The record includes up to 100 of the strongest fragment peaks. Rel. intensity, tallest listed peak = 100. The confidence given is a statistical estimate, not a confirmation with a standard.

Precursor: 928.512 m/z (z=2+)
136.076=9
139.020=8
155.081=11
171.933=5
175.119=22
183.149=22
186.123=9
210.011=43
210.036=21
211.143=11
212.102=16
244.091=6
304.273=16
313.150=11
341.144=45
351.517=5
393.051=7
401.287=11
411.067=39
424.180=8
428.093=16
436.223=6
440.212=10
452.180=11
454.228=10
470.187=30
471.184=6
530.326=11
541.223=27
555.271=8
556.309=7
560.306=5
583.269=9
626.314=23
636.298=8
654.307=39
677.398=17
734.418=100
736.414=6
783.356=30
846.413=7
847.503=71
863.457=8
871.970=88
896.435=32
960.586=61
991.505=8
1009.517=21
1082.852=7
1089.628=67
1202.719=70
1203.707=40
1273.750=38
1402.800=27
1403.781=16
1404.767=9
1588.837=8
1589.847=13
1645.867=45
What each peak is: internal PG at 155.081, y1 at 175.119, a2 at 183.149, b2 at 211.143, internal PGG at 212.102, y3 at 401.287, b5-H2O at 436.223, b5 at 454.228, y4 at 530.326, b6 at 583.269, a7 at 626.314, b7-H2O at 636.298, b7 at 654.307, y5 at 677.398, y6 at 734.418, y7 at 847.503, y16-NH3^2 at 863.457, y16^2 at 871.970, b9 at 896.435, y8 at 960.586, b10-H2O at 991.505, b10 at 1009.517, y9 at 1089.628, y10 at 1202.719, y11 at 1273.750, y12 at 1402.800, y15 at 1645.867
Interpretation: IPGGEEALELLGFELLR - 99%
Modifications: none | Molecular formula: C85H138N20O26 | Explained intensity: 64% | Backbone bonds with an ion: 13 of 16 | Precursor neutral mass: 1855.009 Da | Residues the ladder does not order: G3-E5
Another precursor seems to contribute: AGDPEALQAALENQMWNFLPTEIVK (3+, m/z 929.13): b3 at 244.091, b4 at 341.144, b5 at 470.187, b6 at 541.223

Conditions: Source species: Toxoplasma gondii GT1. Sample details: material: tachyzoites. Protease used: trypsin. Data acquired on Q Exactive.